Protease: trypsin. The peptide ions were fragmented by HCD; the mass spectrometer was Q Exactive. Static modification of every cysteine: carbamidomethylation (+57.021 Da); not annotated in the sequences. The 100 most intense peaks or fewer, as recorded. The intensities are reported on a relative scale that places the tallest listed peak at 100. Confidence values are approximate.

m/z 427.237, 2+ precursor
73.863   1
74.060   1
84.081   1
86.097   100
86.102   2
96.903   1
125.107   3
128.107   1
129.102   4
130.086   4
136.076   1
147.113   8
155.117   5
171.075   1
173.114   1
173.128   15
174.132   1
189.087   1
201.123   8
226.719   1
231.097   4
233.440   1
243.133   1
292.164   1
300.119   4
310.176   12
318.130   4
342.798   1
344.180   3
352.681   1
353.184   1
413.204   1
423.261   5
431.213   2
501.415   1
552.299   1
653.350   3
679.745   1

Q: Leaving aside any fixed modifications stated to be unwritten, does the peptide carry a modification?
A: Negative.

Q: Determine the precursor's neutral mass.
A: Taking the proton mass 1.00728 off the m/z and then multiplying by 2 gives 852.459 Da.

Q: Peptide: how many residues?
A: Residue count: 7.

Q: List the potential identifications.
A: LSTELYK
Confidence: confident, 99%
Other contenders: none

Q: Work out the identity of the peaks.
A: 86.10 immonium L/I | 173.13 a2 | 310.18 y2 | 201.12 b2 | 147.11 y1 | 423.26 y3 | 129.10 y1-H2O | 300.12 int. STE-H2O | 318.13 int. STE | 231.10 int. TE | 130.09 y1-NH3 | 344.18 int. TEL | 653.35 y5 | 431.21 b4 | 136.08 immonium Y | 292.16 y2-H2O | 413.20 b4-H2O | 84.08 immonium K-NH3 | 74.06 immonium T | 552.30 y4 | 189.09 int. ST | 171.08 int. ST-H2O | 243.13 int. EL | 174.13 a2 13C

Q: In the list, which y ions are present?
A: y1, y2, y3, y4 and y5.

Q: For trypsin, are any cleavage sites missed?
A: There are none.

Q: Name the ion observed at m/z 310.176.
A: You are looking at y2 at m/z 310.176, which corresponds to the last 2 residues (YK), charge 1+.

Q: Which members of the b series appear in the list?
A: b2 and b4.